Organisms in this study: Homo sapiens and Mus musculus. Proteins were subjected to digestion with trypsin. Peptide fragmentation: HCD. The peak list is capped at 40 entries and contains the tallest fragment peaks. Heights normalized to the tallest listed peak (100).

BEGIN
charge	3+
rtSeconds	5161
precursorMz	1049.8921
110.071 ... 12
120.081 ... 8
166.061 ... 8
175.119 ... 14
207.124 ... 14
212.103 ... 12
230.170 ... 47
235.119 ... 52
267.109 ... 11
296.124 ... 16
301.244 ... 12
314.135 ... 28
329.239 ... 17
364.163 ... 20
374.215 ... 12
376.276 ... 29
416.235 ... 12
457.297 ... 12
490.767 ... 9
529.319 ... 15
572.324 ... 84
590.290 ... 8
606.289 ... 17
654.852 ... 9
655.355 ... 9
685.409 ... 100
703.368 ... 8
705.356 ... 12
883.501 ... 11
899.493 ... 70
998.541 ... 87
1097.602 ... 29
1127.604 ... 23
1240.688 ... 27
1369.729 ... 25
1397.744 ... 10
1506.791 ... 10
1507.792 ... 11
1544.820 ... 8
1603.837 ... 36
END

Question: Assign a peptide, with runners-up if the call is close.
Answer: [TMT6plex]-VQDLPTDVQTAFPHELEVPVLSEAQR
Est. probability: 99%

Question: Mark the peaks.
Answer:
- 175.119: y1
- 374.215: y3
- 590.290: y5
- 703.368: y6
- 899.493: y8
- 1127.604: y10
- 1240.688: y11
- 1369.729: y12
- 1506.791: y13
- 1603.837: y14
- 329.239: b1
- 457.297: b2
- 572.324: b3
- 685.409: b4
- 883.501: b6
- 998.541: b7
- 1097.602: b8
- 1397.744: b11
- 1544.820: b12
- 301.244: a1
- 207.124: internal PH-CO
- 235.119: internal PH
- 267.109: internal HE
- 296.124: internal PTD-H2O
- 314.135: internal PTD
- 364.163: internal PHE
- 606.289: internal PHELE
- 705.356: internal PHELEV
- 110.071: H immonium
- 120.081: F immonium
- 230.170: cleaved tag
- 1507.792: y13 M+1